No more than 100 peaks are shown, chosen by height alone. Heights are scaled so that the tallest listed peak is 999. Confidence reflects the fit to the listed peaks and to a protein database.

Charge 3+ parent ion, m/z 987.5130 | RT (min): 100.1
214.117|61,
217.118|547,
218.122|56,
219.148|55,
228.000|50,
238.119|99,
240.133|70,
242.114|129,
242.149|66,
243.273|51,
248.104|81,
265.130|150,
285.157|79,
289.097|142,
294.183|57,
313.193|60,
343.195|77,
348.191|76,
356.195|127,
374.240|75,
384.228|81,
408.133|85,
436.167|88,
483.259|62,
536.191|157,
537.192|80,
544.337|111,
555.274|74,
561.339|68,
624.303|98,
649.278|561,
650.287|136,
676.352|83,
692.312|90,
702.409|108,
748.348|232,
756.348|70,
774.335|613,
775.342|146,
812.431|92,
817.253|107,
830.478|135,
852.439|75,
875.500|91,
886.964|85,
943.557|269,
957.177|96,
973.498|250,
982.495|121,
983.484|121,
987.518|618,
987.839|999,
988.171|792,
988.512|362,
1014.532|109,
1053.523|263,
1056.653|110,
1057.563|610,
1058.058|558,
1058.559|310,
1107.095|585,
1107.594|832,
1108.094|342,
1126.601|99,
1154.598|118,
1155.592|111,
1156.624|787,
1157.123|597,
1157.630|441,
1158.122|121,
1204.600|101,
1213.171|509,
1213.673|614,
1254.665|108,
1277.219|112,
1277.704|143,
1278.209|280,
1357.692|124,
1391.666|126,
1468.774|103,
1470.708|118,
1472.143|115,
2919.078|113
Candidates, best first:
- (+43.01)-GFC(+57.02)QLVVSSSLRDGMSHLIQSAGLGGLK, probable, 90%
Mods: carbamylation on the N-terminus and carbamidomethylation on C3 | Formula: C126H210N38O40S2 | Error: +5.5 ppm | Matched intensity: 50% | Bonds covered: 13 of 27 | From protein: Solute carrier family 12 member 7 (SLC12A7, Q9Y666) | Position in protein: 760-787 | Observed mass: 2959.517 Da | Order taken from the database: G1-F2, S8-D13, G14-H17, S21-A22, G23-L24, G25-K28
Explained peaks: 374.240 -> y4; 544.337 -> y6 +GL; 702.409 -> y8 +SA; 830.478 -> y9 +Q; 943.557 -> y10 +I; 1056.653 -> y11 +L; 1468.774 -> y15; 1057.563 -> y21^2+; 1107.095 -> y22^2+ +V; 1156.624 -> y23^2+ +V; 1213.171 -> y24^2+ +L; 1277.219 -> y25^2+ +Q; 248.104 -> b2 +(+43.01)-GF; 408.133 -> b3 +C(+57.02); 536.191 -> b4 +Q; 649.278 -> b5 +L; 748.348 -> b6 +V; 343.195 -> y8-NH3^2+; 242.149 -> internal-QL; 285.157 -> internal-GLGG; 289.097 -> internal-C(+57.02)Q; 436.167 -> internal-FC(+57.02)Q; 537.192 -> b4 isotope; 650.287 -> b5 isotope; 1058.058 -> y21^2+ isotope; 1058.559 -> y21^2+ 2nd isotope; 1107.594 -> y22^2+ isotope; 1108.094 -> y22^2+ 2nd isotope; 1157.123 -> y23^2+ isotope; 1157.630 -> y23^2+ 2nd isotope; 1213.673 -> y24^2+ isotope

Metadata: organism=Homo sapiens. Digestion was done with trypsin. Acquired with HCD fragmentation.